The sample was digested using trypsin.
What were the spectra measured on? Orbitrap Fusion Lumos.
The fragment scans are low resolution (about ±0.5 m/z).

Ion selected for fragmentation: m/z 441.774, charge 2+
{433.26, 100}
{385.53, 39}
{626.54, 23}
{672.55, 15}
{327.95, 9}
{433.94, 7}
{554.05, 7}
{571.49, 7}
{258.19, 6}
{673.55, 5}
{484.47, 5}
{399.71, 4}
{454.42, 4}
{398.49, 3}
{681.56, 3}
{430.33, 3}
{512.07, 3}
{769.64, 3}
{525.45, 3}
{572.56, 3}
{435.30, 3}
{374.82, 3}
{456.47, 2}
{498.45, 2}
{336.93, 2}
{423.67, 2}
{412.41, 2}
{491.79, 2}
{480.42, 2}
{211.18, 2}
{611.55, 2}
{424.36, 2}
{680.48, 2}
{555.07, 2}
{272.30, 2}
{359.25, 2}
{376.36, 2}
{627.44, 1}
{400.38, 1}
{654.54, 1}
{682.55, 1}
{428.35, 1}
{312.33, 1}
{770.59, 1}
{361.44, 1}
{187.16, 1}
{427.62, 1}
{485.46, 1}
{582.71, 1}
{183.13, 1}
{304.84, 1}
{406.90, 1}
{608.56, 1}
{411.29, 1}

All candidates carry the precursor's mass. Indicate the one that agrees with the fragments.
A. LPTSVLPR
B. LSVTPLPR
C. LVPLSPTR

Answer: A
How many b and y ions match? 12 for A, 6 for B and 3 for C.

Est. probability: 99%
Ion assignments: 327.95 is y6-18(2+), 336.93 is y6(2+), 385.53 is y3 or y7(2+), 433.26 is precursor-18(2+), 484.47 is y4, 485.46 is y4 13C, 498.45 is b5, 571.49 is y5, 572.56 is y5 13C, 672.55 is y6, 673.55 is y6 13C, 769.64 is y7, 770.59 is y7 13C